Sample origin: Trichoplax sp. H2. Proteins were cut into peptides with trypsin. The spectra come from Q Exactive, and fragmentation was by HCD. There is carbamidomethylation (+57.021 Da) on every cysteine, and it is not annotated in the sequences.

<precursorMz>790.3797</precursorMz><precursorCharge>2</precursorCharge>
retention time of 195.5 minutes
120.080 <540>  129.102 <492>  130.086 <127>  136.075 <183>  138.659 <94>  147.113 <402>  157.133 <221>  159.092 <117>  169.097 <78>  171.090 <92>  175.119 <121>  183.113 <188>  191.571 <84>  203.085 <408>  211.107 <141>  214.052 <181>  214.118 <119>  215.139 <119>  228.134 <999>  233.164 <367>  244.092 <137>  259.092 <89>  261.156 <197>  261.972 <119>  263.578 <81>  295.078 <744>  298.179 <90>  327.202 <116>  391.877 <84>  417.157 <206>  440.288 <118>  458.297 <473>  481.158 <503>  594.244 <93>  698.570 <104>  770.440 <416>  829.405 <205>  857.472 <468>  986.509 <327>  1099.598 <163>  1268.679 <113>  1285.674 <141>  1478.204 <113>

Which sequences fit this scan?
1) M(+15.99)M(+15.99)WLESPTNPTLK [99%]

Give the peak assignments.
129.102  y1-H2O+
130.086  y1-NH3+
147.113  y1+
159.092  imm(W)
215.139  int TL
295.078  b2+
417.157  b3-CH4SO+
440.288  y4-H2O+
458.297  y4+
481.158  b3+
594.244  b4+
770.440  y7+
857.472  y8+
986.509  y9+
1099.598  y10+
1285.674  y11+

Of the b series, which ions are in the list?
b2, b3 and b4.

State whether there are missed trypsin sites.
Missed sites: 0.

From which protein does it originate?
cystathionine gamma-lyase (TRIADDRAFT_36312, B3S3W7, Trichoplax adhaerens), residues 142 to 154.

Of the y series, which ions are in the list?
y1, y4, y7, y8, y9, y10 and y11.